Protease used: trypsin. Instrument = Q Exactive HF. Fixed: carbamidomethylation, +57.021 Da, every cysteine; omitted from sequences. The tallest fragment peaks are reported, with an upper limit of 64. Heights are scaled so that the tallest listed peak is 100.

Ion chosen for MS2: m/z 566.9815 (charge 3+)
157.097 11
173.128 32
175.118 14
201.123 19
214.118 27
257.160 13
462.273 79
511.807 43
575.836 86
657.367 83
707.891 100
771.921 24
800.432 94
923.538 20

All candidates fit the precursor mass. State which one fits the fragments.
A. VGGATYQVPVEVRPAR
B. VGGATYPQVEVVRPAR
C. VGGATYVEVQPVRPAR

A, i.e. VGGATYQVPVEVRPAR. Compare the matched b and y ions: 11 for A, 8 for B and 8 for C.

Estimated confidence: 99%
Annotation:
- 157.097: b2
- 175.118: y1
- 214.118: b3
- 462.273: y8²⁺
- 511.807: y9²⁺
- 575.836: y10²⁺
- 657.367: y11²⁺
- 707.891: y12²⁺
- 771.921: y14²⁺
- 800.432: y15²⁺
- 923.538: y8